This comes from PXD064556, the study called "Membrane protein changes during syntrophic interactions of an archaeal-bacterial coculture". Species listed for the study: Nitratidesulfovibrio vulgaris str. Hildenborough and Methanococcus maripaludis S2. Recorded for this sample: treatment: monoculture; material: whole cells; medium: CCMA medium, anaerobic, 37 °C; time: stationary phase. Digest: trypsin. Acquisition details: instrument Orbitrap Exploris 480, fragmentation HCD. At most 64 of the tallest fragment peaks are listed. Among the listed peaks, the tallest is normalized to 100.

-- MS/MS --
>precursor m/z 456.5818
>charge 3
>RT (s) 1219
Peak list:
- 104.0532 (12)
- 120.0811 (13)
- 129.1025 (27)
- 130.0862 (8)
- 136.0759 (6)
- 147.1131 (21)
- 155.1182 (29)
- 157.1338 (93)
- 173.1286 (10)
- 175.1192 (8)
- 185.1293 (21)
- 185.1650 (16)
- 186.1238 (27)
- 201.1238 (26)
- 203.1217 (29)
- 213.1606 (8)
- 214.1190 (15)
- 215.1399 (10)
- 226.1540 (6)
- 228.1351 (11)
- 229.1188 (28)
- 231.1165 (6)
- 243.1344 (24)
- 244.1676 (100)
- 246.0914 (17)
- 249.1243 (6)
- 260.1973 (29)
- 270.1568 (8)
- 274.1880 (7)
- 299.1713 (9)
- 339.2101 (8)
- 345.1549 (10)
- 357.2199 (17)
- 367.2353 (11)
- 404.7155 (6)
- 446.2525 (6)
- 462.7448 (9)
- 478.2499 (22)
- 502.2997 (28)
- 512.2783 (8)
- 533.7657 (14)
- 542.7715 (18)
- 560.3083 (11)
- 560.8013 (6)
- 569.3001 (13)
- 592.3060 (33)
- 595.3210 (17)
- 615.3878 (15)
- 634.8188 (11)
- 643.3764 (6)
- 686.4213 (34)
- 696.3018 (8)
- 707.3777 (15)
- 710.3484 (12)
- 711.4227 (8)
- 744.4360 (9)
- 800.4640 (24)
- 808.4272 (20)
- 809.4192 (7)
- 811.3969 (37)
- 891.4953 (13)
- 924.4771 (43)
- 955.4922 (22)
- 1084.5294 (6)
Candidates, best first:
  AIVEFTGKM[+15.9949]DLK: 0.99
Modifications: oxidation on M9
Theoretical neutral mass: 1366.7166 Da
Precursor error: +5.1 ppm
Share of listed intensity explained: 36%
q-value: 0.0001
Source protein: Small ribosomal subunit protein uS9 (rps9, Q6LXM5)
Residues: 84-95
Ions assigned: {"imm M": 104.0532, "imm F": 120.0811, "y1-H2O+": 129.1025, "y1-NH3+": 130.0862, "y1+": 147.1131, "a2+": 157.1338, "b2+": 185.1293, "y2+": 260.1973, "y7++": 404.7155, "y8-CH4SO++": 446.2525, "y8++": 478.2499, "y9-H2O++": 533.7657, "y9++": 542.7715, "b5+": 560.3083, "y10++": 592.3060, "y6-CH4SO+": 643.3764, "y6+": 707.3777, "y7+": 808.4272, "y8-CH4SO+": 891.4953, "y8+": 955.4922, "y9+": 1084.5294}